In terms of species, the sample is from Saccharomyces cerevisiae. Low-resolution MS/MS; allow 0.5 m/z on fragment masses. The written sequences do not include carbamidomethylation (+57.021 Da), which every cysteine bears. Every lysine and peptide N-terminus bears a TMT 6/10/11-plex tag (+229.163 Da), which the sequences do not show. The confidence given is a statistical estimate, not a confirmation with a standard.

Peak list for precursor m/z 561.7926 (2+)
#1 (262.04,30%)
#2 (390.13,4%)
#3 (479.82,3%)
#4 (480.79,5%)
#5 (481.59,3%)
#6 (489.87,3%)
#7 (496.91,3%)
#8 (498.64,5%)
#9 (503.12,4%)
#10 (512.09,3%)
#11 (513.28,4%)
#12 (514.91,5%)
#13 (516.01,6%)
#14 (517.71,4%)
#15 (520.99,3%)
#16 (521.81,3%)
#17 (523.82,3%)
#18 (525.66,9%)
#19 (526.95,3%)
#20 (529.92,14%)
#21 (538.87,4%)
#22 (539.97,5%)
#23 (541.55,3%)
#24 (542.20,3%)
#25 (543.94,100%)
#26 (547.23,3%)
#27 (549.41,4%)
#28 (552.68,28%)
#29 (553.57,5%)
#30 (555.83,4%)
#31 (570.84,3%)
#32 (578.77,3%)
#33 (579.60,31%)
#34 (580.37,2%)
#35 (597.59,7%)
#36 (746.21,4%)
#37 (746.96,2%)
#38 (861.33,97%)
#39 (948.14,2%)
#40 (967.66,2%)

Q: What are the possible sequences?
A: CAVSVDSR, strong, 85% or anything else, very weak, 15%

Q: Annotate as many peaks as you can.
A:
- y2, 262.04
- b1, 390.13
- b3-H2O, 542.20
- parent-H2O(2+), 552.68
- b5, 746.21
- b6, 861.33

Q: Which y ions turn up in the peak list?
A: y2.